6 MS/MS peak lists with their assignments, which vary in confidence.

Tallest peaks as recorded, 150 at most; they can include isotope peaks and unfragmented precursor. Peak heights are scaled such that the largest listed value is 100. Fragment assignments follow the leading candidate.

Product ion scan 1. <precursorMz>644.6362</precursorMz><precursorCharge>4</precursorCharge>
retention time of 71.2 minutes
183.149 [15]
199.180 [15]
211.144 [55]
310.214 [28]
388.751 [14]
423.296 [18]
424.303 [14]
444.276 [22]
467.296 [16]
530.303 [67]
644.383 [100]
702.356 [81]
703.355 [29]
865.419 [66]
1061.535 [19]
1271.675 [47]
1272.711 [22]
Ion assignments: y5 = 530.30; y7 = 702.36; y8 = 865.42; y10 = 1061.54; y12 = 1271.68; a2 = 199.18; internal IP-CO = 183.15; internal IP = 211.14; internal PLV = 310.21; internal IPLV = 423.30; y7 M+1 = 703.36
Matches: {"LIPLVILNAVAGKPLPVYGDGAQVR isolated at M+2": "55%", "LIPLVILN(deam)AVAGKPLPVYGDGAQVR isolated at M+1": "5%", "another sequence or form": "40%"}
Deamidation and a 13C precursor both add about 1 Da.

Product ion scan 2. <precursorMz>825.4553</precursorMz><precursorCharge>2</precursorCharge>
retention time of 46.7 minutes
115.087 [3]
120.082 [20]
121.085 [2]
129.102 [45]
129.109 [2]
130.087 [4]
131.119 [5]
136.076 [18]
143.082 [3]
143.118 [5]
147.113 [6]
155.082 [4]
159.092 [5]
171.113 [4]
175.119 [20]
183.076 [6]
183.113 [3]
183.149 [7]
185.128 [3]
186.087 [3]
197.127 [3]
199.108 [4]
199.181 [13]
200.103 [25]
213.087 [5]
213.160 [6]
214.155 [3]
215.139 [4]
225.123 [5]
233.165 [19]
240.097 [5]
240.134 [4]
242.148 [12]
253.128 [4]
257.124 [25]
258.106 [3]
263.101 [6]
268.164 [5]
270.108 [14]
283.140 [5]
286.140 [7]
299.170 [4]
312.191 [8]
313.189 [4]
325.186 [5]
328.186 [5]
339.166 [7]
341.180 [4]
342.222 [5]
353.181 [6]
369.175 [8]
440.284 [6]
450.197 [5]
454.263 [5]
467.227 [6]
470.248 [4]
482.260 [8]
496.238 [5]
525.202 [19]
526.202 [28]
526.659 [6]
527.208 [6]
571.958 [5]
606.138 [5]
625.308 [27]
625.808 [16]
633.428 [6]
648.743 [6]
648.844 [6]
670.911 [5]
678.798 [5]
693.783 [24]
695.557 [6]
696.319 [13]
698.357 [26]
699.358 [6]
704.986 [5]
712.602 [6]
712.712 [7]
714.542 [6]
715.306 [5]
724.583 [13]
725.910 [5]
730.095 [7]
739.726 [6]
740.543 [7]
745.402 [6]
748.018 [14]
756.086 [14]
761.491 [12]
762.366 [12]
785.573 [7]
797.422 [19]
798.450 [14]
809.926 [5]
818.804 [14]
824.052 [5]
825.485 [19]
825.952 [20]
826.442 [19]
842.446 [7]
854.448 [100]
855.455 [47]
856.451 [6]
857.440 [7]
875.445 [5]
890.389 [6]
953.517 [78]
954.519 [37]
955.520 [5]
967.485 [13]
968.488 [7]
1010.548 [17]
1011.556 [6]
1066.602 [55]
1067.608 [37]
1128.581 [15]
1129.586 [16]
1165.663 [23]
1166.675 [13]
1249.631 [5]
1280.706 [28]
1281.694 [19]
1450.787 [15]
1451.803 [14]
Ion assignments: y1 = 175.12; y4 = 470.25; y6 = 698.36; y7 = 797.42; y8 = 854.45; y9 = 953.52; y10 = 1066.60; y11 = 1165.66; y12 = 1280.71; y14 = 1450.79; y14^2 = 725.91; b2 = 200.10; b3 = 257.12; b2-NH3 = 183.08; b3-NH3 = 240.10; b4-NH3 = 353.18; b5-H2O = 467.23; internal GLN(deam) = 286.14; internal QGL = 299.17; internal LN(deam)V = 328.19; y6 M+1 = 699.36; y8 M+1 = 855.46; y8 M+2 = 856.45; y9 M+1 = 954.52; y9 M+2 = 955.52; y10 M+1 = 1067.61; y11 M+1 = 1166.68
Matches: {"AQGLN(deam)VLVGVVETHGR": "90%"}
Elemental formula: C71H120N22O23
Mass error: +3.9 ppm

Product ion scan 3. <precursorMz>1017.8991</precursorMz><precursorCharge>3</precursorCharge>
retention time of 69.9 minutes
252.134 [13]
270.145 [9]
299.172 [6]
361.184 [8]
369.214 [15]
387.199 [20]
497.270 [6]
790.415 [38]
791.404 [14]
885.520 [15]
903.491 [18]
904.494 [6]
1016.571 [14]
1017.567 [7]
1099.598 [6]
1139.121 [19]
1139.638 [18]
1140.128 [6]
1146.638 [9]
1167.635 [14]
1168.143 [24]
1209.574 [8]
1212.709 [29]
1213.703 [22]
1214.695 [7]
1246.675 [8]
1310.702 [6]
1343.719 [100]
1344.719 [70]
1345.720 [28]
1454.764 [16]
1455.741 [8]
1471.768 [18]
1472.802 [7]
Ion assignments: y3 = 361.18; y7 = 790.42; y8 = 903.49; y11 = 1246.68; y12 = 1343.72; y13 = 1471.77; y7-NH3^2 = 387.20; y13-NH3 = 1454.76; y22-NH3^2 = 1167.64; p^3 = 1017.57; internal PTA-H2O = 252.13; internal PTA = 270.15; internal AVQ = 299.17; internal GLPT = 369.21; internal PTAVQ = 497.27; y8 M+1 = 904.49; y22-NH3^2 M+1 = 1168.14; y12 M+1 = 1344.72; y12 M+2 = 1345.72
Matches: {"VDIKPFVIQ(deam)GLPTAVQPTELLTQTVGER isolated at M+1": "40%", "VDIKPFVIQGLPTAVQPTELLTQTVGER isolated at M+2": "10%", "VDIKPFVIQGLPTAVQ(deam)PTELLTQTVGER isolated at M+1": "10%", "another sequence or form": "40%"}
Deamidation and a 13C precursor both add about 1 Da.

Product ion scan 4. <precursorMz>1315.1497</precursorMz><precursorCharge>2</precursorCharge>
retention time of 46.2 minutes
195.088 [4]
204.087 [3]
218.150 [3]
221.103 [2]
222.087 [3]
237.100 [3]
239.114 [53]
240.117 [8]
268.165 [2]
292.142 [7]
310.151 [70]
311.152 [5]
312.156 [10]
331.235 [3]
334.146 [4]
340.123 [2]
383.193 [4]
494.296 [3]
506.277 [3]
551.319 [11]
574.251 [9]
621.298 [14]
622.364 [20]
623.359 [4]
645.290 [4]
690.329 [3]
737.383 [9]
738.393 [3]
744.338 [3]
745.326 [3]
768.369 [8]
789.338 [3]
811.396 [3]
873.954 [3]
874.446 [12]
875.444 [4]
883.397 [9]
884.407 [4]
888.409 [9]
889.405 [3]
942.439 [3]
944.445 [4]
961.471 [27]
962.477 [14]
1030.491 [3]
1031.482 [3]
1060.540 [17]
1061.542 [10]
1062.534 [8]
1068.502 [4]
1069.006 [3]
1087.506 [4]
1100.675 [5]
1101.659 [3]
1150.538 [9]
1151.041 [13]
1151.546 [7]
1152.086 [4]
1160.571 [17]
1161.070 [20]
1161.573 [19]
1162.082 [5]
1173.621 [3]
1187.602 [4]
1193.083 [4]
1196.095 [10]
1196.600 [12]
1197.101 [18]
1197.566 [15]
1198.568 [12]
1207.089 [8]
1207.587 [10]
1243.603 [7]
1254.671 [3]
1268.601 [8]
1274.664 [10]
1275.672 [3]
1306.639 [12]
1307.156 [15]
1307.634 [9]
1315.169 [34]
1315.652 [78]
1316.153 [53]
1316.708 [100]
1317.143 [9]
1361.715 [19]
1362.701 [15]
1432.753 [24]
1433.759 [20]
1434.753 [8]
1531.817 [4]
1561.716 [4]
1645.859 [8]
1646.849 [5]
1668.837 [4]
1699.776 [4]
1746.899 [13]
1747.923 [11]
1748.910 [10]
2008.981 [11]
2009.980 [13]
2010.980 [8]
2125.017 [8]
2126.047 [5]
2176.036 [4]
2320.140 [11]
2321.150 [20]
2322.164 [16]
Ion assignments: no ion series assigned
Matches: not identified

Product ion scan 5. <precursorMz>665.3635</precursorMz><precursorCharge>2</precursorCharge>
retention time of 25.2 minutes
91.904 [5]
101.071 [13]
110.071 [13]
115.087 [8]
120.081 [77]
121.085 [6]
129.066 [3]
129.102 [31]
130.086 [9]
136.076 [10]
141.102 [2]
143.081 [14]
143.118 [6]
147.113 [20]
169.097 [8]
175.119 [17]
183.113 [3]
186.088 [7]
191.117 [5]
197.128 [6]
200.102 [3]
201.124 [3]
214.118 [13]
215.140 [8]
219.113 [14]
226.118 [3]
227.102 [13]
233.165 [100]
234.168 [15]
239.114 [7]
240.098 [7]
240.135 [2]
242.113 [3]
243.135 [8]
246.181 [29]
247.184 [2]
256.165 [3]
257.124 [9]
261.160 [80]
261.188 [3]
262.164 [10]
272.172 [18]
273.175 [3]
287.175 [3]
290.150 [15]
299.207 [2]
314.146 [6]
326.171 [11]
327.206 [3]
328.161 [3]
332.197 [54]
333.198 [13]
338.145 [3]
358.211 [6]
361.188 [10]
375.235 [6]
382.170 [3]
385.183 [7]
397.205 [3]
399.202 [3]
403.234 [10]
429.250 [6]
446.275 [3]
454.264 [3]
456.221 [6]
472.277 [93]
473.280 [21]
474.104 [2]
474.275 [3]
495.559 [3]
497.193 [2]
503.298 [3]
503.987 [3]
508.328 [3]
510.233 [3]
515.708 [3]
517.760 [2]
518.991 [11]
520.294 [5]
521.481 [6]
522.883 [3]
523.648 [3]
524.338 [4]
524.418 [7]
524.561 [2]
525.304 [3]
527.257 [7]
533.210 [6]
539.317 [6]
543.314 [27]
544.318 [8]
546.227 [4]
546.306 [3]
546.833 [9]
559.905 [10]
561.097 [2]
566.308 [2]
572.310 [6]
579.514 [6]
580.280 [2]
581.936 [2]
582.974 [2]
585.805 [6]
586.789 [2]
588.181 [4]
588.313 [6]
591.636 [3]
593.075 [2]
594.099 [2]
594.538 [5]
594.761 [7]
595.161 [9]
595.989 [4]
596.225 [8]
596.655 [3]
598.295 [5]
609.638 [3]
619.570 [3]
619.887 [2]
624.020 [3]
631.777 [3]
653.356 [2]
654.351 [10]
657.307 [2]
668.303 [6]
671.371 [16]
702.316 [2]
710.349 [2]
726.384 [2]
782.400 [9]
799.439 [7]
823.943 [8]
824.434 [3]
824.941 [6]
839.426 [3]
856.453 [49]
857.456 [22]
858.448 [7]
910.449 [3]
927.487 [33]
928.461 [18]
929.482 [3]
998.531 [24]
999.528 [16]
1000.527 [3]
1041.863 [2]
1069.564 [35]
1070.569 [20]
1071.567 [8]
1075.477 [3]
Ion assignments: y1 = 147.11; y2 = 246.18; y6 = 671.37; y8 = 856.45; y9 = 927.49; y10 = 998.53; y11 = 1069.56; b2 = 261.16; b3 = 332.20; b4 = 403.23; b5 = 474.28; y1-H2O = 129.10; y1-NH3 = 130.09; y3-H2O = 299.21; y6-H2O = 653.36; y6-NH3 = 654.35; y7-NH3 = 782.40; y8-NH3 = 839.43; a2 = 233.17; a5 = 446.28; internal AA-CO = 115.09; internal AG = 129.07; internal AP-CO = 141.10; internal AA = 143.08; internal AP = 169.10; internal GQ = 186.09; internal FA-CO = 191.12; internal AAG = 200.10; internal AAA = 214.12; internal FA = 219.11; internal APA = 240.14; internal AGQ = 257.12; internal FAA = 290.15; internal AAGQ = 328.16; internal FAAA = 361.19; immonium Q = 101.07; immonium F = 120.08; immonium F M+1 = 121.09; a2 M+1 = 234.17; y2 M+1 = 247.18; b2 M+1 = 262.16; b3 M+1 = 333.20; y8 M+1 = 857.46; y10 M+1 = 999.53; y10 M+2 = 1000.53; y11 M+1 = 1070.57; y11 M+2 = 1071.57
Matches: {"LFAAAGQE(cam)APAVK": "45%", "another sequence or form": "55%"}

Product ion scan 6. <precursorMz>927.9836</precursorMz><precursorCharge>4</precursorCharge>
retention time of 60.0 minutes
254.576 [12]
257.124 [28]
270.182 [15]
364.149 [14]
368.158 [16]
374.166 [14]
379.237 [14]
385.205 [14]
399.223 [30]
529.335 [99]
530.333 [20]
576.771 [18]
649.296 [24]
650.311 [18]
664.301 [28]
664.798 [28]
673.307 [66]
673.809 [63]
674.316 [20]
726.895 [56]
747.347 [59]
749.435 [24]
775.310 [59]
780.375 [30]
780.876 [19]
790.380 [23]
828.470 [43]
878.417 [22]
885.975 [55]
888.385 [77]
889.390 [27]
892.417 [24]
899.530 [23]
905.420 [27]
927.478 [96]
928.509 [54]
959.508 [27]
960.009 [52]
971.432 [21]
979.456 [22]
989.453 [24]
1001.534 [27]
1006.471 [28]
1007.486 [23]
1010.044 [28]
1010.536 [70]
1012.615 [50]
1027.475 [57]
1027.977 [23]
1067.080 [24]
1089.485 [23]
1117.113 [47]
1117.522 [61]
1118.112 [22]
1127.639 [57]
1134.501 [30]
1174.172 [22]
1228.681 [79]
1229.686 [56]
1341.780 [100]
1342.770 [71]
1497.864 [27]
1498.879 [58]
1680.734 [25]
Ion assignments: y5 = 529.34; y8 = 899.53; y9 = 1012.62; y10 = 1127.64; y11 = 1228.68; y12 = 1341.78; y14 = 1497.86; y14^2 = 749.44; y16^2 = 828.47; y17^2 = 885.98; y18^2 = 959.51; y19^2 = 1010.04; y21^2 = 1117.11; b2 = 257.12; y19-NH3^2 = 1001.53; b12-NH3^2 = 673.31; b14-NH3^2 = 780.38; internal GVL = 270.18; internal TFN(deam) = 364.15; y5 M+1 = 530.33; b12-NH3^2 M+1 = 673.81; b12-NH3^2 M+2 = 674.32; b14-NH3^2 M+1 = 780.88; y18^2 M+1 = 960.01; y19^2 M+1 = 1010.54; y11 M+1 = 1229.69; y14 M+1 = 1498.88
Matches: {"QQPGHENITQQTLTLTFN(deam)SAGVLTDIQNKPALTK isolated at M+1": "80%", "QQPGHEN(deam)ITQQTLTLTFNSAGVLTDIQNKPALTK isolated at M+1": "5%"}

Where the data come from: The protein sample was treated with trypsin for digestion. Instrument used: Q Exactive HF. Fragmentation used: HCD.